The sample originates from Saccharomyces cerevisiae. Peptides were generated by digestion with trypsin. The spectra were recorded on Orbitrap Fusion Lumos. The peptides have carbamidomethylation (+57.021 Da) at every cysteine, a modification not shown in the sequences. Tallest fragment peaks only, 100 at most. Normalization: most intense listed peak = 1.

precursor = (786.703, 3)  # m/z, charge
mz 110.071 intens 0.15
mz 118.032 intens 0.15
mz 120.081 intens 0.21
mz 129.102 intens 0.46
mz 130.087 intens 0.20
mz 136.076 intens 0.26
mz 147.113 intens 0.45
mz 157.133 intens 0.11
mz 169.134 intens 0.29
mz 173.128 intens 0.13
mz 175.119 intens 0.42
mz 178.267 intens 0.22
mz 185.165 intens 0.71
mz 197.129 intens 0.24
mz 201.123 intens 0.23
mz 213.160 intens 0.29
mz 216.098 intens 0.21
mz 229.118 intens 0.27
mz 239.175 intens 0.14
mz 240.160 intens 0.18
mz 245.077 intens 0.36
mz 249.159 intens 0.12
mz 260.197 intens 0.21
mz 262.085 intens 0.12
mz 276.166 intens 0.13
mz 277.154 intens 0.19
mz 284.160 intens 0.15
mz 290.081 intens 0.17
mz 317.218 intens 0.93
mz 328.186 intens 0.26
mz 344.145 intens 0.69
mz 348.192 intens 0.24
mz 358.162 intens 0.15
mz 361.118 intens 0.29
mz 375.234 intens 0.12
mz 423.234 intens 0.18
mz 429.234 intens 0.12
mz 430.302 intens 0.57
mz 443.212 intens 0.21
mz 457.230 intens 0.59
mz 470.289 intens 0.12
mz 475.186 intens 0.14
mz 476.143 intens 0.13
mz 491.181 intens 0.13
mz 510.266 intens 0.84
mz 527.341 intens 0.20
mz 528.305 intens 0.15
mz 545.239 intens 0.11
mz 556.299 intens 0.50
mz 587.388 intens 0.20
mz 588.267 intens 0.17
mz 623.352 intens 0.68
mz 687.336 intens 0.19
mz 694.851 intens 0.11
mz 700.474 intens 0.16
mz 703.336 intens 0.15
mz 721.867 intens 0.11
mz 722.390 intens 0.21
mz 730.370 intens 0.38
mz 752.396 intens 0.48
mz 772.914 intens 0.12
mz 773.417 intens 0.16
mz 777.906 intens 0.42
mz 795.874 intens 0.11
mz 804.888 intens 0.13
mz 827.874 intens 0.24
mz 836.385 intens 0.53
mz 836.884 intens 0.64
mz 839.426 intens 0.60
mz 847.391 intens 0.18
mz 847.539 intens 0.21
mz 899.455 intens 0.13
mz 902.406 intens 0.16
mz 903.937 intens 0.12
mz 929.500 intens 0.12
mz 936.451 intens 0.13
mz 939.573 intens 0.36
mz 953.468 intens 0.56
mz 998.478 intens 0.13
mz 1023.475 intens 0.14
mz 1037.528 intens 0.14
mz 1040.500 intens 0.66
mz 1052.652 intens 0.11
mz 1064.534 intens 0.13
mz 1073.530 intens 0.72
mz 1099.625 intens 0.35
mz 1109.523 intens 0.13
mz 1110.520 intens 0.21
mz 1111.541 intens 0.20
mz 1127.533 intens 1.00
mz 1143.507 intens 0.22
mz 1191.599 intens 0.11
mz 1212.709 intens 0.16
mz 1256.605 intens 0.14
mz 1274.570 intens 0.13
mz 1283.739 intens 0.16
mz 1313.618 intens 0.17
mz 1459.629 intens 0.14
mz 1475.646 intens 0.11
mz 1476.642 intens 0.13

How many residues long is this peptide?
Residues: 21.

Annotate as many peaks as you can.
{"Imm-F": 120.081, "y(1)": 175.119, "a(2)": 185.165, "b(2)": 213.160, "y(2)": 276.166, "int PVS": 284.160, "b(3)": 328.186, "int DEV": 344.145, "int ISF": 348.192, "int IDE": 358.162, "y(3)": 423.234, "a(4)": 429.234, "b(4)": 457.230, "int DEVM": 475.186, "y(4)": 510.266, "a(5)": 528.305, "int PVSNM[Oxidation]": 545.239, "b(5)": 556.299, "y(5)": 623.352, "b(6)": 687.336, "y(6)": 752.396, "y(15)-NH3^2+": 827.874, "y(15)^2+": 836.385, "y(15)^2+ M+1": 836.884, "y(7)": 839.426, "y(8)": 953.468, "y(9)-NH3": 1023.475, "y(9)": 1040.500, "y(10)-H2O": 1109.523, "y(10)": 1127.533, "y(11)": 1274.570, "y(13)": 1475.646, "y(13) M+1": 1476.642}

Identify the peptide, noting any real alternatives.
VIDEVMPVSNM[Oxidation]SSNSEISFTR
Reliability: 98%

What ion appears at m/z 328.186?
At m/z 328.186: b(3), corresponding to the first 3 residues (VID), charge 1+.

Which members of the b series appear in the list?
b2, b3, b4, b5 and b6.

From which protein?
Shugoshin (SGO1, Q08490), residues 347 to 367.